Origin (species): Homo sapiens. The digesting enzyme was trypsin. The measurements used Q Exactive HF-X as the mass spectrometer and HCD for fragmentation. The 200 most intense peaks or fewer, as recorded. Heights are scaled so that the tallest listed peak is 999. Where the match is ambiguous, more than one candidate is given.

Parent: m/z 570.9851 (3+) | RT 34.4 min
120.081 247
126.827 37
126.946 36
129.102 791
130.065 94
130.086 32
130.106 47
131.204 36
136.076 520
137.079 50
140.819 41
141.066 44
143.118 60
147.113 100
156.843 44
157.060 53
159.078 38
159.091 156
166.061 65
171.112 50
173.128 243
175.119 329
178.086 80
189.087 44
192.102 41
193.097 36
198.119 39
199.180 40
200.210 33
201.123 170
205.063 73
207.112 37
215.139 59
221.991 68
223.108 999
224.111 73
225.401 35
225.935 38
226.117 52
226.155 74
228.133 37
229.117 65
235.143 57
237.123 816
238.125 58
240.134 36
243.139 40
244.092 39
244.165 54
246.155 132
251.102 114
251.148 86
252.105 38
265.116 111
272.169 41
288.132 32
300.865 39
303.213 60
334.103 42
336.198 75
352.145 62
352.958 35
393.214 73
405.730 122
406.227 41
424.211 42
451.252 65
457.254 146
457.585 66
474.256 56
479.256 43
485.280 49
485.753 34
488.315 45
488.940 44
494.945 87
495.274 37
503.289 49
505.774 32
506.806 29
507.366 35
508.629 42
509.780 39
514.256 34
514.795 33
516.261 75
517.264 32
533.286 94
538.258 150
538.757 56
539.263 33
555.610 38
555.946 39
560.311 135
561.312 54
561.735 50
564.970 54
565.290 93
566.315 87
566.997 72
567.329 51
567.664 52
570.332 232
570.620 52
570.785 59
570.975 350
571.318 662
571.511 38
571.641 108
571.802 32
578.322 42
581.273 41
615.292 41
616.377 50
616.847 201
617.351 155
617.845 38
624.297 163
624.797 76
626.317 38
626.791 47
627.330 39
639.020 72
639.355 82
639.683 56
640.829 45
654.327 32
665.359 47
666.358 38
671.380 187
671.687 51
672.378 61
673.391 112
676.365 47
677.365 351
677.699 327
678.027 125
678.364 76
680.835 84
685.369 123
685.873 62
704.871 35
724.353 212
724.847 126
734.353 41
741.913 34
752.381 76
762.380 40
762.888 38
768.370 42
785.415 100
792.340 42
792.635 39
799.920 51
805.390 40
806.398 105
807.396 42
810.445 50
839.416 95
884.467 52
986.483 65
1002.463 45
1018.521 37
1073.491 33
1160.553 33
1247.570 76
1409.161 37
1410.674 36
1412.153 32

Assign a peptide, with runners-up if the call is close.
{"LDIHTLAHHLKQER": "almost certain"}

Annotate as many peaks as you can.
175.119: y1; 201.123: a2; 229.117: b2; 240.134: b4 2+; 405.730: y6 2+; 406.227: y6 2+ 13C; 451.252: b8 2+; 474.256: y7 2+; 479.256: b4; 494.945: y12 3+; 509.780: y8 2+; 533.286: y13 3+; 560.311: y4; 561.312: y4 13C; 564.970: prec-H2O 3+; 566.315: y9 2+; 616.847: y10 2+; 617.351: y10 2+ 13C; 673.391: y5; 676.365: y11-H2O 2+; 685.369: y11 2+; 685.873: y11 2+ 13C; 741.913: y12 2+; 810.445: y6